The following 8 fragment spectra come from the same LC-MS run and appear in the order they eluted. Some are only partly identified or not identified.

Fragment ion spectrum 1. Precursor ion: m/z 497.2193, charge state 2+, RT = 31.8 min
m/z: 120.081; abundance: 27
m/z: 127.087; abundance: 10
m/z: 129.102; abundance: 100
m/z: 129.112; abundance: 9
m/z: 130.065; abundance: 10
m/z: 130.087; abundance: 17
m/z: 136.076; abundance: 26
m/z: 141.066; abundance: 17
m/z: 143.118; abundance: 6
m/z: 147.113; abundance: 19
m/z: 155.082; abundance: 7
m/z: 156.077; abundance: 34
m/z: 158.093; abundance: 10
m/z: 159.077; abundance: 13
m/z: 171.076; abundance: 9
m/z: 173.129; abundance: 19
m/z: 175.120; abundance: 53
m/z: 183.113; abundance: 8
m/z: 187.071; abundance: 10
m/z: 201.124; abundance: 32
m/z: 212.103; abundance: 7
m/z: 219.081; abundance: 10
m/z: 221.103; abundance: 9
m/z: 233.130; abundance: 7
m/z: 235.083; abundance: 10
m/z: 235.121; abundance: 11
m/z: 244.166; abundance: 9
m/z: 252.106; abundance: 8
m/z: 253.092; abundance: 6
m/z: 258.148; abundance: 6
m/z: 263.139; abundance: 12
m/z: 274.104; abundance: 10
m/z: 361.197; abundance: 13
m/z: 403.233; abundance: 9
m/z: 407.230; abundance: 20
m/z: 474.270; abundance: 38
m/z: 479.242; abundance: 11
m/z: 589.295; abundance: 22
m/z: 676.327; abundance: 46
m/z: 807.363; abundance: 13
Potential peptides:
1. ADMSDALDR | 99%
Precursor error: +0.7 ppm | Order taken from the database: A1-D2, L7-D8
Annotation:
m/z: 120.081; abundance: 27; annotation: ?
m/z: 127.087; abundance: 10; annotation: ?
m/z: 129.102; abundance: 100; annotation: ?
m/z: 129.112; abundance: 9; annotation: imm R
m/z: 130.065; abundance: 10; annotation: ?
m/z: 130.087; abundance: 17; annotation: ?
m/z: 136.076; abundance: 26; annotation: ?
m/z: 141.066; abundance: 17; annotation: ?
m/z: 143.118; abundance: 6; annotation: ?
m/z: 147.113; abundance: 19; annotation: ?
m/z: 155.082; abundance: 7; annotation: ?
m/z: 156.077; abundance: 34; annotation: ?
m/z: 158.093; abundance: 10; annotation: y1-NH3
m/z: 159.077; abundance: 13; annotation: a2
m/z: 171.076; abundance: 9; annotation: ?
m/z: 173.129; abundance: 19; annotation: ?
m/z: 175.120; abundance: 53; annotation: y1
m/z: 183.113; abundance: 8; annotation: ?
m/z: 187.071; abundance: 10; annotation: b2
m/z: 201.124; abundance: 32; annotation: ?
m/z: 212.103; abundance: 7; annotation: ?
m/z: 219.081; abundance: 10; annotation: ?
m/z: 221.103; abundance: 9; annotation: ?
m/z: 233.130; abundance: 7; annotation: ?
m/z: 235.083; abundance: 10; annotation: ?
m/z: 235.121; abundance: 11; annotation: ?
m/z: 244.166; abundance: 9; annotation: ?
m/z: 252.106; abundance: 8; annotation: ?
m/z: 253.092; abundance: 6; annotation: ?
m/z: 258.148; abundance: 6; annotation: ?
m/z: 263.139; abundance: 12; annotation: ?
m/z: 274.104; abundance: 10; annotation: int. SDA
m/z: 361.197; abundance: 13; annotation: ?
m/z: 403.233; abundance: 9; annotation: y3
m/z: 407.230; abundance: 20; annotation: ?
m/z: 474.270; abundance: 38; annotation: y4
m/z: 479.242; abundance: 11; annotation: ?
m/z: 589.295; abundance: 22; annotation: y5
m/z: 676.327; abundance: 46; annotation: y6
m/z: 807.363; abundance: 13; annotation: y7

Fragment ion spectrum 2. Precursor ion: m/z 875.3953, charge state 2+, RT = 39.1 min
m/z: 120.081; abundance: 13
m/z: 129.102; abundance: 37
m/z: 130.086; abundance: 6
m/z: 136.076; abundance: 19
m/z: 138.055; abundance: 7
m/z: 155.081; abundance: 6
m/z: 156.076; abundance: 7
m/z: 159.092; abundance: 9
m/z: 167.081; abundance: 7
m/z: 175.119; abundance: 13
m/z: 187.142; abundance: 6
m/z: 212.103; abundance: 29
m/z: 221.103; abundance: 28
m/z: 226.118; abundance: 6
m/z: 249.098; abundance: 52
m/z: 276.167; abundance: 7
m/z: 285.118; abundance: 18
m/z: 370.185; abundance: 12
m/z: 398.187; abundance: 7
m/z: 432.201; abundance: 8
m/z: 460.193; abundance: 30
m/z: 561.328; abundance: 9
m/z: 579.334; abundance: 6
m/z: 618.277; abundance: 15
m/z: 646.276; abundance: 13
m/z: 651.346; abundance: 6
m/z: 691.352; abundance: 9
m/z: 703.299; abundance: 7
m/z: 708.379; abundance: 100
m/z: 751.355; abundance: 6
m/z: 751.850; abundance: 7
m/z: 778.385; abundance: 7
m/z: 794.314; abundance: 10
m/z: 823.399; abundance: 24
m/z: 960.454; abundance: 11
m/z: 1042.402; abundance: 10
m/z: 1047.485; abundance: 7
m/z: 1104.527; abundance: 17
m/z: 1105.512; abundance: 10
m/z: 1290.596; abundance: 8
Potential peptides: no confident match

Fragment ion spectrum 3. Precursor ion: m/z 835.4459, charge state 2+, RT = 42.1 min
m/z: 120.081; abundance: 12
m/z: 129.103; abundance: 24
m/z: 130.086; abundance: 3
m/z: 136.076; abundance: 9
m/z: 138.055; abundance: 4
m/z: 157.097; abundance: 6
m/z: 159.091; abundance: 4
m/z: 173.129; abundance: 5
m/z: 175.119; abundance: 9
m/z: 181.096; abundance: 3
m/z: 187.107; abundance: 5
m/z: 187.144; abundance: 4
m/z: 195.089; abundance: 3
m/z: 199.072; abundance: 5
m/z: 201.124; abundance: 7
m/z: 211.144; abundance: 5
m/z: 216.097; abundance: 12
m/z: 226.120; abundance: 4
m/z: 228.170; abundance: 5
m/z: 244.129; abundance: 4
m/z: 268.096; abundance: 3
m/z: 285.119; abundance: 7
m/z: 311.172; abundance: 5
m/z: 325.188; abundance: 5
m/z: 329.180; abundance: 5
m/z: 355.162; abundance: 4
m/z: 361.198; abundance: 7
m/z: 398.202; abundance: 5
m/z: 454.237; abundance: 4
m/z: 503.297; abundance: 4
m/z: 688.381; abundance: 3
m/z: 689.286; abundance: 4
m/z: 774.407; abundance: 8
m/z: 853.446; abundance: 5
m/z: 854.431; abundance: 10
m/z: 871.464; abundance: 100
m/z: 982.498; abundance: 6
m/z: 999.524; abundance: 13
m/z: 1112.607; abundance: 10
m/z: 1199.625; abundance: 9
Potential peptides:
1. VGVSQSLQPPSSTINR | 98%
Precursor error: -1.3 ppm | Order taken from the database: V1-G2, V3-S6, P10-S12, T13-N15
Annotation:
m/z: 120.081; abundance: 12; annotation: ?
m/z: 129.103; abundance: 24; annotation: a2
m/z: 130.086; abundance: 3; annotation: ?
m/z: 136.076; abundance: 9; annotation: ?
m/z: 138.055; abundance: 4; annotation: ?
m/z: 157.097; abundance: 6; annotation: b2
m/z: 159.091; abundance: 4; annotation: ?
m/z: 173.129; abundance: 5; annotation: int. SL-CO
m/z: 175.119; abundance: 9; annotation: y1
m/z: 181.096; abundance: 3; annotation: ?
m/z: 187.107; abundance: 5; annotation: int. VS
m/z: 187.144; abundance: 4; annotation: ?
m/z: 195.089; abundance: 3; annotation: ?
m/z: 199.072; abundance: 5; annotation: ?
m/z: 201.124; abundance: 7; annotation: int. SL
m/z: 211.144; abundance: 5; annotation: ?
m/z: 216.097; abundance: 12; annotation: int. SQ
m/z: 226.120; abundance: 4; annotation: int. QP
m/z: 228.170; abundance: 5; annotation: a3
m/z: 244.129; abundance: 4; annotation: int. GVS
m/z: 268.096; abundance: 3; annotation: ?
m/z: 285.119; abundance: 7; annotation: ?
m/z: 311.172; abundance: 5; annotation: int. QSL-H2O
m/z: 325.188; abundance: 5; annotation: b4-H2O
m/z: 329.180; abundance: 5; annotation: int. QSL
m/z: 355.162; abundance: 4; annotation: ?
m/z: 361.198; abundance: 7; annotation: ?
m/z: 398.202; abundance: 5; annotation: ?
m/z: 454.237; abundance: 4; annotation: ?
m/z: 503.297; abundance: 4; annotation: y4
m/z: 688.381; abundance: 3; annotation: ?
m/z: 689.286; abundance: 4; annotation: ?
m/z: 774.407; abundance: 8; annotation: y7
m/z: 853.446; abundance: 5; annotation: y8-H2O
m/z: 854.431; abundance: 10; annotation: y8-NH3
m/z: 871.464; abundance: 100; annotation: y8
m/z: 982.498; abundance: 6; annotation: y9-NH3
m/z: 999.524; abundance: 13; annotation: y9
m/z: 1112.607; abundance: 10; annotation: y10
m/z: 1199.625; abundance: 9; annotation: ?

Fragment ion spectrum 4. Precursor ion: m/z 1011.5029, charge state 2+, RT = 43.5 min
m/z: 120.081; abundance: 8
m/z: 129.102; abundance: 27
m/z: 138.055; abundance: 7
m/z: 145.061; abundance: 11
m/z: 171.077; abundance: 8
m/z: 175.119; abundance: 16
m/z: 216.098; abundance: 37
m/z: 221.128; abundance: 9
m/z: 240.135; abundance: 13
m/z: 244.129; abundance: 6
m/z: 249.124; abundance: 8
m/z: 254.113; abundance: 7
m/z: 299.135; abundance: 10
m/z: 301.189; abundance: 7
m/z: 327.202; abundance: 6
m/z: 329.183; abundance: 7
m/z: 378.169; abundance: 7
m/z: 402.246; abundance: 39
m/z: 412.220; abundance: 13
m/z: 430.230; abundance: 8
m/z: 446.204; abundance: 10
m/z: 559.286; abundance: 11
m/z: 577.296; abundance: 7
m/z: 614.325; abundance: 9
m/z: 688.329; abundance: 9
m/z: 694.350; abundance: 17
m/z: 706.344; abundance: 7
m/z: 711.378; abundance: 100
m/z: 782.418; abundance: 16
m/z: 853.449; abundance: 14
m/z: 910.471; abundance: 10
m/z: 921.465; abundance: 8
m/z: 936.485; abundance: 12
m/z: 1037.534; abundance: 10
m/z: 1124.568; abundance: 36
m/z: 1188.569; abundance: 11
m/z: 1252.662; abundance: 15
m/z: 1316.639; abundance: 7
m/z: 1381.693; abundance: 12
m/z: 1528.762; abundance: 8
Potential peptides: none found

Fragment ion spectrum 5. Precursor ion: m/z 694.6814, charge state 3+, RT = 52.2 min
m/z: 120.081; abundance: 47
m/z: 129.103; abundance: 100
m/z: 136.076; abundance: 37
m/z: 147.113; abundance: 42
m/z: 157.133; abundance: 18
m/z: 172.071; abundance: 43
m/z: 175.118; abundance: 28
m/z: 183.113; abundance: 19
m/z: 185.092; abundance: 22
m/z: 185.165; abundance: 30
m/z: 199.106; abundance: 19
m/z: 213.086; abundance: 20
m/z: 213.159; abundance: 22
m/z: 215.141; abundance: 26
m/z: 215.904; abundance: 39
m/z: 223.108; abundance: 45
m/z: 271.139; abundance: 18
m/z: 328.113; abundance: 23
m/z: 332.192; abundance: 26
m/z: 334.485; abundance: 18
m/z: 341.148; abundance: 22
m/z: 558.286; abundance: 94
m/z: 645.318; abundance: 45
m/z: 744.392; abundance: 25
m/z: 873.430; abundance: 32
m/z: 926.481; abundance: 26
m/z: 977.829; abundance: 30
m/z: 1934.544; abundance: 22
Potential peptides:
1. GNVGNPWGSNIIEVSPENAK | 90%
Precursor error: +2.2 ppm | Order taken from the database: G1-N2, G4-I12, P16-E17, N18-A19
Annotation:
m/z: 120.081; abundance: 47; annotation: ?
m/z: 129.103; abundance: 100; annotation: y1-H2O
m/z: 136.076; abundance: 37; annotation: ?
m/z: 147.113; abundance: 42; annotation: y1
m/z: 157.133; abundance: 18; annotation: ?
m/z: 172.071; abundance: 43; annotation: b2
m/z: 175.118; abundance: 28; annotation: ?
m/z: 183.113; abundance: 19; annotation: ?
m/z: 185.092; abundance: 22; annotation: ?
m/z: 185.165; abundance: 30; annotation: ?
m/z: 199.106; abundance: 19; annotation: ?
m/z: 213.086; abundance: 20; annotation: ?
m/z: 213.159; abundance: 22; annotation: ?
m/z: 215.141; abundance: 26; annotation: ?
m/z: 215.904; abundance: 39; annotation: ?
m/z: 223.108; abundance: 45; annotation: ?
m/z: 271.139; abundance: 18; annotation: b3
m/z: 328.113; abundance: 23; annotation: ?
m/z: 332.192; abundance: 26; annotation: y3
m/z: 334.485; abundance: 18; annotation: ?
m/z: 341.148; abundance: 22; annotation: int. PEN
m/z: 558.286; abundance: 94; annotation: y5
m/z: 645.318; abundance: 45; annotation: y6
m/z: 744.392; abundance: 25; annotation: y7
m/z: 873.430; abundance: 32; annotation: y8
m/z: 926.481; abundance: 26; annotation: ?
m/z: 977.829; abundance: 30; annotation: ?
m/z: 1934.544; abundance: 22; annotation: ?

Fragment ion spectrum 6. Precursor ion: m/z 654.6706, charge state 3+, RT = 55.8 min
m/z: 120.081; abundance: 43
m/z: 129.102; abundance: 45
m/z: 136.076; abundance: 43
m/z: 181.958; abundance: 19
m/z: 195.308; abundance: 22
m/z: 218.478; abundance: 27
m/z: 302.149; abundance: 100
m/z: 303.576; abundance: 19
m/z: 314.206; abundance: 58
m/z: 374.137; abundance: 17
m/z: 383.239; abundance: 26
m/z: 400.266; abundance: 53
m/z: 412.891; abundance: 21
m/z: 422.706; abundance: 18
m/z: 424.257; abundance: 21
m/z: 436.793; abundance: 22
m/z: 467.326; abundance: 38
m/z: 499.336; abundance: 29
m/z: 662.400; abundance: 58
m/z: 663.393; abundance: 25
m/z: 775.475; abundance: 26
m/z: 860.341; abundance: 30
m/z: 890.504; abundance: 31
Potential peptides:
1. [Acetyl]-MENEKGEIVDLYVPRK | 90%
Precursor error: -1.4 ppm | Order taken from the database: M1-E7, I8-V9, P14-K16
Annotation:
m/z: 120.081; abundance: 43; annotation: ?
m/z: 129.102; abundance: 45; annotation: y1-H2O
m/z: 136.076; abundance: 43; annotation: imm Y
m/z: 181.958; abundance: 19; annotation: ?
m/z: 195.308; abundance: 22; annotation: ?
m/z: 218.478; abundance: 27; annotation: ?
m/z: 302.149; abundance: 100; annotation: ?
m/z: 303.576; abundance: 19; annotation: ?
m/z: 314.206; abundance: 58; annotation: ?
m/z: 374.137; abundance: 17; annotation: ?
m/z: 383.239; abundance: 26; annotation: y3-NH3
m/z: 400.266; abundance: 53; annotation: y3
m/z: 412.891; abundance: 21; annotation: ?
m/z: 422.706; abundance: 18; annotation: ?
m/z: 424.257; abundance: 21; annotation: ?
m/z: 436.793; abundance: 22; annotation: ?
m/z: 467.326; abundance: 38; annotation: ?
m/z: 499.336; abundance: 29; annotation: y4
m/z: 662.400; abundance: 58; annotation: y5
m/z: 663.393; abundance: 25; annotation: ?
m/z: 775.475; abundance: 26; annotation: y6
m/z: 860.341; abundance: 30; annotation: b7
m/z: 890.504; abundance: 31; annotation: y7

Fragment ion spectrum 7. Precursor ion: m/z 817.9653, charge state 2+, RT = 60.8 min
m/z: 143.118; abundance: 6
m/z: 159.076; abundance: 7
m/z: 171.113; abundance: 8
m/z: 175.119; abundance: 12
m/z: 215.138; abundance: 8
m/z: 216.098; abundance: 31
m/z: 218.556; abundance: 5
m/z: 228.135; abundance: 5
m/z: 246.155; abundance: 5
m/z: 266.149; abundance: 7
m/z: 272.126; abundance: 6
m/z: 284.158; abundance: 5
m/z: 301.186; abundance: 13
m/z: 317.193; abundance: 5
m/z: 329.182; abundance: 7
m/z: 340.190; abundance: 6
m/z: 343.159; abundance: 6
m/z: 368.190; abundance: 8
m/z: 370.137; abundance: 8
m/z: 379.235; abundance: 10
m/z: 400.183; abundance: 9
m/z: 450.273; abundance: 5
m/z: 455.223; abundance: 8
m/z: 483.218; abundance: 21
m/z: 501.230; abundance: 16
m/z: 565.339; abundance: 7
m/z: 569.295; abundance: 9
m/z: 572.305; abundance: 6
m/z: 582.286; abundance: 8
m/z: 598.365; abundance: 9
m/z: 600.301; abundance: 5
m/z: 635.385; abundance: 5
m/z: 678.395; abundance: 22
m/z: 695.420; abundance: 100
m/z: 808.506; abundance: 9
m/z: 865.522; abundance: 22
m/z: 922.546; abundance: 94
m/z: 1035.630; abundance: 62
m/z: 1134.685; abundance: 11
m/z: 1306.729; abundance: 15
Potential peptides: no reliable match

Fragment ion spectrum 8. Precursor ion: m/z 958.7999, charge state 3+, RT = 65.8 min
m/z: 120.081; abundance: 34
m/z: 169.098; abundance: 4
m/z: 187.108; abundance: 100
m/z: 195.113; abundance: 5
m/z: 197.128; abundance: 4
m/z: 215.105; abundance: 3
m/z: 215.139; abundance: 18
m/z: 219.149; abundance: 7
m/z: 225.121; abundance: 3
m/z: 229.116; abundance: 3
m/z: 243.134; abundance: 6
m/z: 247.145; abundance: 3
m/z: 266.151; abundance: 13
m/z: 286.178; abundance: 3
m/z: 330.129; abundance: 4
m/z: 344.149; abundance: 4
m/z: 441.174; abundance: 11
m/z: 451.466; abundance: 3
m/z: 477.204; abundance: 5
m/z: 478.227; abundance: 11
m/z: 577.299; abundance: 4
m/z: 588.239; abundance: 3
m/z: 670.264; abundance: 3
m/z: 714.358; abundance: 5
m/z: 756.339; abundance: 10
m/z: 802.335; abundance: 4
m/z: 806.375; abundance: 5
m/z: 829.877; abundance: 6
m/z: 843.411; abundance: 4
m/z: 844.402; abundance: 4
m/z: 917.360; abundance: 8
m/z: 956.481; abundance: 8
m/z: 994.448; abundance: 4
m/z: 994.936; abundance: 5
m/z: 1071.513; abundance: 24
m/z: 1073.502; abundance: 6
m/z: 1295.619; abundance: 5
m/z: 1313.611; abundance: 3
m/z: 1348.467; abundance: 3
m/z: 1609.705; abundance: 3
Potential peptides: unidentified

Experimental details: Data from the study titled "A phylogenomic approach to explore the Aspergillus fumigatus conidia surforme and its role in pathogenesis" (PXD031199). Digested with trypsin. Spectra from Q Exactive HF.